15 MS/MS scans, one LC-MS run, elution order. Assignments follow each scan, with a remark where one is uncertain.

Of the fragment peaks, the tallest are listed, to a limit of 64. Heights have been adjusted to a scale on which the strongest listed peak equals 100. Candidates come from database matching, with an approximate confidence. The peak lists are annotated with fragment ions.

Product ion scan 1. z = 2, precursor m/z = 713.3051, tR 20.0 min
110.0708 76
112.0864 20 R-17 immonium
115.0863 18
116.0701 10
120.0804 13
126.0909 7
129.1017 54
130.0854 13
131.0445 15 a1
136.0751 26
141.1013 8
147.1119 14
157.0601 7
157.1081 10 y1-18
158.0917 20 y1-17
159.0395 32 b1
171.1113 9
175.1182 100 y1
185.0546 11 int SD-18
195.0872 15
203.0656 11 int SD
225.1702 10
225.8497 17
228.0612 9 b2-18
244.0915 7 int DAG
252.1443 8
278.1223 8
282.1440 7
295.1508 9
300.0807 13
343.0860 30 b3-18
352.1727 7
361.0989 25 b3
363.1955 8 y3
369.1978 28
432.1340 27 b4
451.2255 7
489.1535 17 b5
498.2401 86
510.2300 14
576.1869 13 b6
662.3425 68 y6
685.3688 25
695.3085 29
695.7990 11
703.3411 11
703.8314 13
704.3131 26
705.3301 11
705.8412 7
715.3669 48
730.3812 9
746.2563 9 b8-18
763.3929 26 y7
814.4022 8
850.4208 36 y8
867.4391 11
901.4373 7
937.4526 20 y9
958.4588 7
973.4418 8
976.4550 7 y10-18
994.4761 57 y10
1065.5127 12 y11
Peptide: [Carbamyl]-DSDAGSSTPTTSTR - 85%; alternatively another sequence or form - 15%
Calculated monoisotopic mass: 1424.6015 Da | Cleavages seen: 9 of 13 | Order not fixed by the main ion series: S2-D3, P9-T11, S12-T13

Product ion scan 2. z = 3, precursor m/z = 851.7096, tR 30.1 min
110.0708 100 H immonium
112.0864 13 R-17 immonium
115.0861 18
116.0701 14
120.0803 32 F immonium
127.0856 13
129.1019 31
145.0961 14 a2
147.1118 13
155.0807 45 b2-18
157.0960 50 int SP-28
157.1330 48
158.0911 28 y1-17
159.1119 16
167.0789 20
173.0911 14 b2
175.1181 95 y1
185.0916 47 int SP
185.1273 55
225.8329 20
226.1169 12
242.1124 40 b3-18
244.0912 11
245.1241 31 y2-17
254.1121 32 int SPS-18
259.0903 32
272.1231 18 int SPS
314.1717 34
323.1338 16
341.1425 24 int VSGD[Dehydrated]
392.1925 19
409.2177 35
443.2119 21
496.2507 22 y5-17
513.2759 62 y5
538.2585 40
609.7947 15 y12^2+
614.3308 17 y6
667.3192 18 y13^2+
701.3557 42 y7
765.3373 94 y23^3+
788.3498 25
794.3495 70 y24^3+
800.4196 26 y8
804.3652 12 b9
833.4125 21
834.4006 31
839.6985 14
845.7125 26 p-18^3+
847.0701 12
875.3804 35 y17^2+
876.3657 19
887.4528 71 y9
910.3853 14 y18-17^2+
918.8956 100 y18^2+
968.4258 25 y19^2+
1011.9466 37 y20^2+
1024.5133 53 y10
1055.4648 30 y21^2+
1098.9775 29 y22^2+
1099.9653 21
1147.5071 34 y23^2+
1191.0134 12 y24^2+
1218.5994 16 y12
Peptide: ATSPSSSVSGD[Dehydrated]FDDGHHSVSTPGPSR - 40%; alternatively ATSPSSSVSGDFD[Dehydrated]DGHHSVSTPGPSR - 40%; alternatively ATSPSSSVSGDFDD[Dehydrated]GHHSVSTPGPSR - 5%; alternatively another sequence or form - 15%
Positional isomers that this scan does not fully resolve.

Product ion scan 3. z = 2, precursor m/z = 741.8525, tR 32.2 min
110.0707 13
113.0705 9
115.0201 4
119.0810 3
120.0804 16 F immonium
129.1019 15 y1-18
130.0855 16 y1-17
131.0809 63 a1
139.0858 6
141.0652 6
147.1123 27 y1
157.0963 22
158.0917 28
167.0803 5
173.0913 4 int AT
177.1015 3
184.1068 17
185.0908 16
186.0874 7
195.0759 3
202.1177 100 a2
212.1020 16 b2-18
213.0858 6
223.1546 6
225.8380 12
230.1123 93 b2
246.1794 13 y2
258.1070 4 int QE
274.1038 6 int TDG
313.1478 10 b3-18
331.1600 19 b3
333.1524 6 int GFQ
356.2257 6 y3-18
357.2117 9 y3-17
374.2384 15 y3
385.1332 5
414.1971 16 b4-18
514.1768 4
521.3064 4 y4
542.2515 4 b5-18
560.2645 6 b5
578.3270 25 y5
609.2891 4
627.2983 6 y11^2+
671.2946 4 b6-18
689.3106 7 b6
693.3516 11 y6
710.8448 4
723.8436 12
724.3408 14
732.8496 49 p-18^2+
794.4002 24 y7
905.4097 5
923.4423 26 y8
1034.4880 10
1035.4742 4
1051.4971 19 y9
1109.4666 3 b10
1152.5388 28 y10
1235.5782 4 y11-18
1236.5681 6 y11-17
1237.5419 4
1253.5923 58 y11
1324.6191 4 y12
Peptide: [Carbamidomethyl]-TATTQETDGFQVK - 60%; alternatively another sequence or form - 40%

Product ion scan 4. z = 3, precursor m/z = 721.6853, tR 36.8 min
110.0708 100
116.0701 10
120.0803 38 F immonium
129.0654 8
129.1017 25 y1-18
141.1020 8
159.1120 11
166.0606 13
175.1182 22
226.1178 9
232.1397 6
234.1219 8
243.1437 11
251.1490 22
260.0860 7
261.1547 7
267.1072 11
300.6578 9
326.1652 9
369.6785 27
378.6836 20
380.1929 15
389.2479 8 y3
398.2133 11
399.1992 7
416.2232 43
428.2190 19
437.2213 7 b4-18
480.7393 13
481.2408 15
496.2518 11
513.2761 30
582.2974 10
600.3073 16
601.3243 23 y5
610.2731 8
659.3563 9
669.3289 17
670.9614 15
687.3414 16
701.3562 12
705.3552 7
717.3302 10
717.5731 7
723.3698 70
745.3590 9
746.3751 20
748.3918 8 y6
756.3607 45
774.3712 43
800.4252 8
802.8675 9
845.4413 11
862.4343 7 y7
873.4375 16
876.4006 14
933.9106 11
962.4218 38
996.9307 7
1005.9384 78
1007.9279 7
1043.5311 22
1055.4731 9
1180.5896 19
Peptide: TPQQTSASQQMLNFPDK[Carbamidomethyl]GK - 15%; alternatively TPQQTSASQQMLNFPDKGK[Carbamidomethyl] - 5%; alternatively another sequence or form - 80%
Positional isomers that this scan does not fully resolve.

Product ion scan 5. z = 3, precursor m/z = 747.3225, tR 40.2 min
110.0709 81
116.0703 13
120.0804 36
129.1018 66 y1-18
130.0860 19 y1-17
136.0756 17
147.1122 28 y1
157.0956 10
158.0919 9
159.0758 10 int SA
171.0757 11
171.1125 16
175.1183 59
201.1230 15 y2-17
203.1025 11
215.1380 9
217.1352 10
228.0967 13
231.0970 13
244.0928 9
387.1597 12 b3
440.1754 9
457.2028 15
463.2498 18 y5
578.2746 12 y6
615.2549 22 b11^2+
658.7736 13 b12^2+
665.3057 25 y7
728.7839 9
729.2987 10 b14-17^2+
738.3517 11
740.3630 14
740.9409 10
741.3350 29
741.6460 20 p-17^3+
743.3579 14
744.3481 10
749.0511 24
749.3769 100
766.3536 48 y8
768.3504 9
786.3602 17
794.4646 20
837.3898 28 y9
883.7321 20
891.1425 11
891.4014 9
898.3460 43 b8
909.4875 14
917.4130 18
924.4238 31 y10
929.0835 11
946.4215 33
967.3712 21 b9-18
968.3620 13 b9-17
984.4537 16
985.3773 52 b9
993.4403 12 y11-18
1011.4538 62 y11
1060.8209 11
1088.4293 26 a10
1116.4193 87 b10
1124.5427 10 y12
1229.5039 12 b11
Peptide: RDDIED[Dehydrated]GDSMISSATSDTGSAK - 35%; alternatively RDDIEDGD[Dehydrated]SMISSATSDTGSAK - 35%; alternatively RDDIE[Dehydrated]DGDSMISSATSDTGSAK - 15%; alternatively another sequence or form - 15%
Positional isomers that this scan does not fully resolve.

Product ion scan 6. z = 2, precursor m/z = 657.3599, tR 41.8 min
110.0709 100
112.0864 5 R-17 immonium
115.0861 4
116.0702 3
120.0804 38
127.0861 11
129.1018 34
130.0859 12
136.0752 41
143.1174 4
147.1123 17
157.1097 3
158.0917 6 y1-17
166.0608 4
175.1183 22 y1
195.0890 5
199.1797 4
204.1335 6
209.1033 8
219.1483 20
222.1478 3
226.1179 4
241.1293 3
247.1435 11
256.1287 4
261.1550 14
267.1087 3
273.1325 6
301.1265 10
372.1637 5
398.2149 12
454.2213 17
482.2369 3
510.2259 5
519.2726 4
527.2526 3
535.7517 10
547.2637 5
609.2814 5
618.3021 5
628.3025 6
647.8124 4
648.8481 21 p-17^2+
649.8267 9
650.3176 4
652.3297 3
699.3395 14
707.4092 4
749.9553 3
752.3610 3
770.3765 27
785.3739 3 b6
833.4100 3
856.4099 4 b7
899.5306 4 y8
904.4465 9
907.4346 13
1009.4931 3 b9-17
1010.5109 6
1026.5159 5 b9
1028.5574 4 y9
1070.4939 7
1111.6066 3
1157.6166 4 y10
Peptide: RQ[Deamidated]ELEQALGIR - 90%
Calculated monoisotopic mass: 1312.7099 Da | Cleavages seen: 7 of 10 | Order not fixed by the main ion series: L4-Q6, L8-G9

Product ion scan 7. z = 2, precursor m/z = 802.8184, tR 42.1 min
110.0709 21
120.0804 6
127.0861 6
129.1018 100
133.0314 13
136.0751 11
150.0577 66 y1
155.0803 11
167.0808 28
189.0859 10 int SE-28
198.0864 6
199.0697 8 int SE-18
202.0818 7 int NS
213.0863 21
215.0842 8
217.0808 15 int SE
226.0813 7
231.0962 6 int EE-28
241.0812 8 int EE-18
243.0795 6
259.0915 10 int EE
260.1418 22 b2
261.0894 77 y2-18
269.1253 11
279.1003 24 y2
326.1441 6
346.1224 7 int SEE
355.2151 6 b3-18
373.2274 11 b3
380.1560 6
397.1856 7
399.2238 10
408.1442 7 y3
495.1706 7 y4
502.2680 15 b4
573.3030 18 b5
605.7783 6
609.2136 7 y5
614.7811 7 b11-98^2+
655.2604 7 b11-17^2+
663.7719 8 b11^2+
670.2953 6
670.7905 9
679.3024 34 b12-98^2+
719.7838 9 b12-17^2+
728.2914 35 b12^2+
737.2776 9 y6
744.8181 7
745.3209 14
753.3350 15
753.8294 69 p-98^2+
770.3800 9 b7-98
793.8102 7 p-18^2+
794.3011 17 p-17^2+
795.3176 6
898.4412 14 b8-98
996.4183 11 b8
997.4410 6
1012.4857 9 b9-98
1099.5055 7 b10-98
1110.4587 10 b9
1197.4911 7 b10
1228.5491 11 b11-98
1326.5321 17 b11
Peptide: MKLEAS[Phospho]QQNSEEM - 98%
Calculated monoisotopic mass: 1603.6259 Da | Cleavages seen: 10 of 12 | Order not fixed by the main ion series: M1-K2, S6-Q7

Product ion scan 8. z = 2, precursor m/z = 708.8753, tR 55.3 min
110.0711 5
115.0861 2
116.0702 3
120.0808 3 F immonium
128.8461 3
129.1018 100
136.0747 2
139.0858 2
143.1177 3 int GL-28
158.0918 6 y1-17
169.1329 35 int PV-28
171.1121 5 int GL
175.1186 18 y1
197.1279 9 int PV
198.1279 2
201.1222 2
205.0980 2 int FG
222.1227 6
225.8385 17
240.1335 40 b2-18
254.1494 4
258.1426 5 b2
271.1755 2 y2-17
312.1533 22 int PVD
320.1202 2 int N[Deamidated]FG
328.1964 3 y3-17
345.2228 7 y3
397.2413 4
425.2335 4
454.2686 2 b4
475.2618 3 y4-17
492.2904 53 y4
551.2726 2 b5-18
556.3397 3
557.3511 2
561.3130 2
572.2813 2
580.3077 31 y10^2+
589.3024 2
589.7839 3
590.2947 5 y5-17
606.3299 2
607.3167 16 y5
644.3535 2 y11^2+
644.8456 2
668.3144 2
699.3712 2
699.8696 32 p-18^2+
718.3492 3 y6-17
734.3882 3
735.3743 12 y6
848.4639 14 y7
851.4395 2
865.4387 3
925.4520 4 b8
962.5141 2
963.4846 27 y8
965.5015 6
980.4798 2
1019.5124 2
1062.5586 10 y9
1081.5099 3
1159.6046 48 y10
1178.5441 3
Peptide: EKPVDLQN[Deamidated]FGLR - 99%
Calculated monoisotopic mass: 1415.7409 Da | Cleavages seen: 10 of 11 | Order not fixed by the main ion series: G10-L11

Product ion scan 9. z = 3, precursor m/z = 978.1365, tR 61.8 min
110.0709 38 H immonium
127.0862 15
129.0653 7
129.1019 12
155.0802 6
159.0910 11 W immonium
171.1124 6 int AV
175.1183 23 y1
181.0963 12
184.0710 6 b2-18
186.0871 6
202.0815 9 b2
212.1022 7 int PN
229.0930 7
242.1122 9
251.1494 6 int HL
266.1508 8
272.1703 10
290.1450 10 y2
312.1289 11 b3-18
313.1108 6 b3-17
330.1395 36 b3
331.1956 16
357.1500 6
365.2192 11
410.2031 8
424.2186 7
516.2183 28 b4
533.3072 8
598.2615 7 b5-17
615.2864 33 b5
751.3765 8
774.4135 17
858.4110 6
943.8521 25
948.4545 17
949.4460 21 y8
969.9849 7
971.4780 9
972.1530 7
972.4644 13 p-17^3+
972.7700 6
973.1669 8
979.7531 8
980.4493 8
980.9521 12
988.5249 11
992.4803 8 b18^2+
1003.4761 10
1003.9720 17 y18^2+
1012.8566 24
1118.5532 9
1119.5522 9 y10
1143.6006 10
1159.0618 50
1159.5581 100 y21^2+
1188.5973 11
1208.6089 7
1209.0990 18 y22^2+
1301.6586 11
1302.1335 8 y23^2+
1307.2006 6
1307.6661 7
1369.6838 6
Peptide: NSQWVPTLPNSSHHLDAVPC[Carbamidomethyl]STTIN[Deamidated]R - 85%; alternatively another sequence or form - 15%
Calculated monoisotopic mass: 2931.3934 Da | Cleavages seen: 9 of 25 | Order not fixed by the main ion series: N1-S2, P6-L8, P9-D16, A17-V18, P19-I24

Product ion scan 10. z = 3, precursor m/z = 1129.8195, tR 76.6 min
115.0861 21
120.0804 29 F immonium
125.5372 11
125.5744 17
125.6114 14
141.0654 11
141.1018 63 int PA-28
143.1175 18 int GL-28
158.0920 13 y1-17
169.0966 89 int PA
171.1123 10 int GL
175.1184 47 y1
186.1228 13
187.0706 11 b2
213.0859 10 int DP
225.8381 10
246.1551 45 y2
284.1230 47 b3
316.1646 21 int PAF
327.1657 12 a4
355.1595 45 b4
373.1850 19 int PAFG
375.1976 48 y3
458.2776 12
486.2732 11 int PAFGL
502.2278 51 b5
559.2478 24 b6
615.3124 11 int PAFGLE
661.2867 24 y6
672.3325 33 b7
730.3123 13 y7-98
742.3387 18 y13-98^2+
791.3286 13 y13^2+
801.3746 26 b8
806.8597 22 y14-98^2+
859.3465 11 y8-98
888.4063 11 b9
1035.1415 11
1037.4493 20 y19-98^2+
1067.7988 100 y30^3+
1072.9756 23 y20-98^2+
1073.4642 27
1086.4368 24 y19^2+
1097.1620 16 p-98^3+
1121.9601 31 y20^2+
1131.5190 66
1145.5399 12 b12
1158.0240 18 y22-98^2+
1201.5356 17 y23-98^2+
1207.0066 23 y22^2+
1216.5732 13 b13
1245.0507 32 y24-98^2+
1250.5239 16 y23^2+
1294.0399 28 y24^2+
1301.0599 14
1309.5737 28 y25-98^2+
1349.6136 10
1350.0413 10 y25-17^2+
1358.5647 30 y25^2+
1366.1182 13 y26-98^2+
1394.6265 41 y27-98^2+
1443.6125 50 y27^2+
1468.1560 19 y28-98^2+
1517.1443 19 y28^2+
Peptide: ADPAFGLESSGIAGTTSDEPERIEES[Phospho]GNDEAR - 98%
Calculated monoisotopic mass: 3386.4423 Da | Cleavages seen: 16 of 31 | Order not fixed by the main ion series: A1-D2, G11-I12, G14-E19, P20-S26, G27-D29

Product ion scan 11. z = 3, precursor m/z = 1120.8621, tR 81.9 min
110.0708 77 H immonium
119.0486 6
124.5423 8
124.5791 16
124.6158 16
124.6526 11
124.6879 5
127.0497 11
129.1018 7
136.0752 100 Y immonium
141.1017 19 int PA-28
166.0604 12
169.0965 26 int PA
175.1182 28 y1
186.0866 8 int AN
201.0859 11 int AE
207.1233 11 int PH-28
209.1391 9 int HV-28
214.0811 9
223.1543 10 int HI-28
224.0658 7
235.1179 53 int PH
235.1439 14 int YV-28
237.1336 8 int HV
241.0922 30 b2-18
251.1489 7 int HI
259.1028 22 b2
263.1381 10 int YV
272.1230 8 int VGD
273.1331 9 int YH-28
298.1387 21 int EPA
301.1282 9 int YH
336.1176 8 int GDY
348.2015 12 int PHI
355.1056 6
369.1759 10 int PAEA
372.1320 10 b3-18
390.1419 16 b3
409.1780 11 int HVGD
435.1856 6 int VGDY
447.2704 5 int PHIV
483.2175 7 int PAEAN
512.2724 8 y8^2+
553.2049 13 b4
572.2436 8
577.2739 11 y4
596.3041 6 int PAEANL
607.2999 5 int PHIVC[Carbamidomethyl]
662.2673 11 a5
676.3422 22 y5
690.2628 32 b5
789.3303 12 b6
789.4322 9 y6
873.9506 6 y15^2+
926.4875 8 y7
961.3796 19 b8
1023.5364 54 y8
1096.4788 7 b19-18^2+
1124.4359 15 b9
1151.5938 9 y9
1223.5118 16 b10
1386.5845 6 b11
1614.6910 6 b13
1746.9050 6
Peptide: [Carbamidomethyl]-NSMYHVGDYVYVEPAEANLQPHIVC[Carbamidomethyl]IER - 70%; alternatively another sequence or form - 30%

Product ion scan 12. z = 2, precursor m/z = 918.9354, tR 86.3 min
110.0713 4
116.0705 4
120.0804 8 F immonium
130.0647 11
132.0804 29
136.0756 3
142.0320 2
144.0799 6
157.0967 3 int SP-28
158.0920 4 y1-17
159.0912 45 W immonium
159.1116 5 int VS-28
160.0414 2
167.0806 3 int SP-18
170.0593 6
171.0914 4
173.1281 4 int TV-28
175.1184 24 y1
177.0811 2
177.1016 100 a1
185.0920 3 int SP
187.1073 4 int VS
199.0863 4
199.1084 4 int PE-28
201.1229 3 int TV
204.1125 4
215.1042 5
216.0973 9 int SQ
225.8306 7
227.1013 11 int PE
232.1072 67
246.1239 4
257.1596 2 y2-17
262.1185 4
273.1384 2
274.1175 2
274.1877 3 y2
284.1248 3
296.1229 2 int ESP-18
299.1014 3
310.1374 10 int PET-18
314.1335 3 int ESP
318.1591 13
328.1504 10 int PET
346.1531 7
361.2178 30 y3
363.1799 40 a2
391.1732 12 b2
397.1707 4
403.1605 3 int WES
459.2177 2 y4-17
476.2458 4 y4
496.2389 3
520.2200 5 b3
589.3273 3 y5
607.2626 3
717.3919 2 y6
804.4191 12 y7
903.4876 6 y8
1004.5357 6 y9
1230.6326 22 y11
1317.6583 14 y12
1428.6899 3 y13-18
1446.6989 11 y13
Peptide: [Carbamidomethyl]-FWESPETVSQLDSVR - 70%; alternatively another sequence or form - 30%

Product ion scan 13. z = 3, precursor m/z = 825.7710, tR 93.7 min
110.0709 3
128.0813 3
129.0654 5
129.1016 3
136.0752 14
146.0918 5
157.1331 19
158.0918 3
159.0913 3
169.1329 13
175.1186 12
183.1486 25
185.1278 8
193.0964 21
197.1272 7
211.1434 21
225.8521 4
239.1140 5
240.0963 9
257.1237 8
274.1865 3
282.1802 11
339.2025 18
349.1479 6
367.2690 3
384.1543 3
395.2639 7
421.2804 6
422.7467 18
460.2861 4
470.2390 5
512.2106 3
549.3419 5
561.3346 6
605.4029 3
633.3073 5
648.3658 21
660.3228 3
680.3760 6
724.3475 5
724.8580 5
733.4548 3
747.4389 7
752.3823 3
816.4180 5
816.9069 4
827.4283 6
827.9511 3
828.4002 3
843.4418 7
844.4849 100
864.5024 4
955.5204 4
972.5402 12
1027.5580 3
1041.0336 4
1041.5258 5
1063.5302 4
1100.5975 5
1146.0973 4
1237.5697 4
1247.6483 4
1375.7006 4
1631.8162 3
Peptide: none found

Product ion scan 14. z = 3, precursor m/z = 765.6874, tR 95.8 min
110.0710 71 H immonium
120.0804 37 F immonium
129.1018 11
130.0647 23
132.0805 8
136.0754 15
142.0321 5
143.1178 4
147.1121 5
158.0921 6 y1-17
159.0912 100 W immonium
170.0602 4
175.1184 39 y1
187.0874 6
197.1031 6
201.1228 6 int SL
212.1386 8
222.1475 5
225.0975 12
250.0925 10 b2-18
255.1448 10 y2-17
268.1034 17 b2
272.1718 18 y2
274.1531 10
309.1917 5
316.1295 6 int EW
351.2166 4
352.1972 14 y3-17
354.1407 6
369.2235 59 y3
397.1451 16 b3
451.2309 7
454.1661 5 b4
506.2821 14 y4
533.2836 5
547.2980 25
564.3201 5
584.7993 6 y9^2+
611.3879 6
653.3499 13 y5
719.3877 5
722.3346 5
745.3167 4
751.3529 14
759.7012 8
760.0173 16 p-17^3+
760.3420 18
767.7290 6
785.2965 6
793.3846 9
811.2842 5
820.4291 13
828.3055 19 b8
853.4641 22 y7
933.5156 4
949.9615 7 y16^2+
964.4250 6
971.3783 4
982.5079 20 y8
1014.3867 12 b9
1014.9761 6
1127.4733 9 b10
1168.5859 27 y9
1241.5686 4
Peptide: [Carbamyl]-SHEGTSGEWIWESLFHPPR - 90%
Calculated monoisotopic mass: 2294.0505 Da | Cleavages seen: 13 of 18 | Order not fixed by the main ion series: S1-H2, T5-E8, S13-L14

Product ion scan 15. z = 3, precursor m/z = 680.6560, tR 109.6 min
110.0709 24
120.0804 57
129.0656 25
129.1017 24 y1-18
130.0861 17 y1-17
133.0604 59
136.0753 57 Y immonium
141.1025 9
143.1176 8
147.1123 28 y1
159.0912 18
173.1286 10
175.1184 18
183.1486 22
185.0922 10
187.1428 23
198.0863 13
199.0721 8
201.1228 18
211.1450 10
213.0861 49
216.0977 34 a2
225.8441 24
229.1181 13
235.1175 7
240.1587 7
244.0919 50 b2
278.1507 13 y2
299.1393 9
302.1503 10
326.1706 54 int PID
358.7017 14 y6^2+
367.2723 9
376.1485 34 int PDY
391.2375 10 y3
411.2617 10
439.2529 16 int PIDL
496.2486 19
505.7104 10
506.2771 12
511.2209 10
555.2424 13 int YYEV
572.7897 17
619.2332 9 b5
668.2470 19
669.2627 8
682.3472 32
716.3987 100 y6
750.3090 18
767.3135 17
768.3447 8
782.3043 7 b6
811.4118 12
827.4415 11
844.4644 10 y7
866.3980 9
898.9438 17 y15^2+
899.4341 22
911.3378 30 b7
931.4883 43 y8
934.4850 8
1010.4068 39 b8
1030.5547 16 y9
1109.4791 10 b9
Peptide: N[Deamidated]QPDYYEVVSQPIDLMK - 90%; alternatively NQ[Deamidated]PDYYEVVSQPIDLMK - 10%
Positional isomers that this scan does not fully resolve.
Calculated monoisotopic mass: 2038.9558 Da | Cleavages seen: 11 of 16 | Order not fixed by the main ion series: N1-Q2, P3-Y5, P12-D14

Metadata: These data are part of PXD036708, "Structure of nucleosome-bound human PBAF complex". The specimen is from Homo sapiens. Structural study of the recombinant 13-subunit human PBAF chromatin remodeling complex bound to an in vitro acetylated nucleosome in the ADP-BeF3 state. Cross-linking mass spectrometry of the PBAF-nucleosome complex supported cryo-EM model building; the three runs are repeat injections of one cross-linked sample. Recorded for this sample: strain: Expi293F; material: purified recombinant PBAF complex bound to acetylated nucleosome; treatment: DSS cross-linking with ADP-BeF3. Proteins were subjected to digestion with trypsin. The instrument in this experiment was Q Exactive; ions were fragmented by HCD.